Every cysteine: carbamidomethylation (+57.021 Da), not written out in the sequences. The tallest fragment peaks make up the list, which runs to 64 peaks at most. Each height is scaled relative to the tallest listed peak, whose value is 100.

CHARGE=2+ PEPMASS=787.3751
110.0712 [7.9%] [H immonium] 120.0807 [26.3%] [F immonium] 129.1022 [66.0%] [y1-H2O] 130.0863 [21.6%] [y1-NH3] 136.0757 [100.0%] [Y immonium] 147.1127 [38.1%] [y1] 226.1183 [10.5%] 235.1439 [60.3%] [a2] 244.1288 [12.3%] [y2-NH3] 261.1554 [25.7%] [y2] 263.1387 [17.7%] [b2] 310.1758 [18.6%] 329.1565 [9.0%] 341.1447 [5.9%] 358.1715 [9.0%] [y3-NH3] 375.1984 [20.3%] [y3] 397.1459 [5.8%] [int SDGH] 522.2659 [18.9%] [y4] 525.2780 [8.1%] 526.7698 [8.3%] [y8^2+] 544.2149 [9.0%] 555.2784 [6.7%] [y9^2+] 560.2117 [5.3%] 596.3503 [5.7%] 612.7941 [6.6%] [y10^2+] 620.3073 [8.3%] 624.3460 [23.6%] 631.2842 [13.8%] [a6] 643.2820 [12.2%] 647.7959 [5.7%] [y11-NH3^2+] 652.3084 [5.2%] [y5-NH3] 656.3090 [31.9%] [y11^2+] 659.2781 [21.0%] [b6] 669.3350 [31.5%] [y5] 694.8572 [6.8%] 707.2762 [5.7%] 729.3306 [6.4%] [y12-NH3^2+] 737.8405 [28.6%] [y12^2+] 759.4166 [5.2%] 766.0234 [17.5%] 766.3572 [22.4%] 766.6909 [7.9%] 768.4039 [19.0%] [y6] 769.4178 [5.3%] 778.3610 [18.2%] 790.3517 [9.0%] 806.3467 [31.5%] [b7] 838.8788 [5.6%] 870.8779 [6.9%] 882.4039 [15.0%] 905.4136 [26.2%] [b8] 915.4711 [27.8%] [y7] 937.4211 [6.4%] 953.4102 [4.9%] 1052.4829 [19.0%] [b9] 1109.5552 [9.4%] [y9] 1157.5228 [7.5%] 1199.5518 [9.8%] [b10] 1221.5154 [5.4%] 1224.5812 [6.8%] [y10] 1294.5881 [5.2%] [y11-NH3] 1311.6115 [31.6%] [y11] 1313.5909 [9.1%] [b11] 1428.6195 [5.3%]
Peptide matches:
1. VYSDGHFVFFNNK	secure
Chemical formula: C75H100N18O20
Calculated monoisotopic mass: 1572.7361 Da
Precursor error: -0.3 ppm
Species: Streptomyces albidoflavus
Probably mixed in: DGRPVVYM(+15.99)GDDEKFDYFYK, 3+, precursor 787.36. Ions: y2 at 310.1758, b3 at 329.1565, b5 at 525.2780, y4 at 620.3073, b6 at 624.3460, y6 at 882.4039, b11 at 1221.5154

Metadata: Digest: trypsin. Instrument: Orbitrap Exploris 480; fragmentation: HCD.